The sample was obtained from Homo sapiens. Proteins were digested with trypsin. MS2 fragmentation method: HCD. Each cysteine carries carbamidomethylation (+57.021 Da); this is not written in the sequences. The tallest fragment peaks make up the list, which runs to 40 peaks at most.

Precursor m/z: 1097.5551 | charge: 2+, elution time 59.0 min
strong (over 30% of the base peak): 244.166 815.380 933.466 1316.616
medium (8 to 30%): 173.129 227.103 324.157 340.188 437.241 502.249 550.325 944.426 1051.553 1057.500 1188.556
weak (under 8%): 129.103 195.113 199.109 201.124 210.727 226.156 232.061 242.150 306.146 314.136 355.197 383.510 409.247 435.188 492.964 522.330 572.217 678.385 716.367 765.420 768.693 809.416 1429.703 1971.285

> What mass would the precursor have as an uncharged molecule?
2193.096 Da, from (m/z − 1.00728) × 2.

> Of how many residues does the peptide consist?
Number of residues: 20.

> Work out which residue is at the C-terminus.
Lysine [K].

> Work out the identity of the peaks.
- 244.166: y2+ +PK
- 502.249: y4+ +EE
- 815.380: y7+ +PTD
- 944.426: y8+ +E
- 1057.500: y9+ +L
- 1188.556: y10+ +M
- 1316.616: y12+ +GA
- 1429.703: y13+ +I
- 933.466: y17++
- 201.124: b2+ +SL
- 765.420: b7+
- 129.103: y1-H2O+
- 226.156: y2-H2O+
- 355.197: y3-H2O+
- 173.129: a2+
- 195.113: internal-PP
- 199.109: internal-PT
- 227.103: internal-PE
- 242.150: internal-LQ
- 306.146: internal-PPE-H2O
- 314.136: internal-PTD
- 324.157: internal-PPE
- 340.188: internal-PEL
- 437.241: internal-PPEL
- 550.325: internal-PPELI
- 572.217: internal-PTDEE

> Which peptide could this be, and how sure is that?
#1 SLQPPELIGAMLEPTDEEPK: 99%

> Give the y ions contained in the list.
y2, y4, y7, y8, y9, y10, y12, y13 and y17.

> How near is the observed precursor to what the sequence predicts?
Error in ppm: +3.7 (calculated m/z 1097.5510).

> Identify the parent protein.
X antigen family member 2 (XAGE2, Q96GT9), residues 16 to 35.

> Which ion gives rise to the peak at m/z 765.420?
m/z 765.420 represents b7+, namely the first 7 residues (SLQPPEL), charge 1+.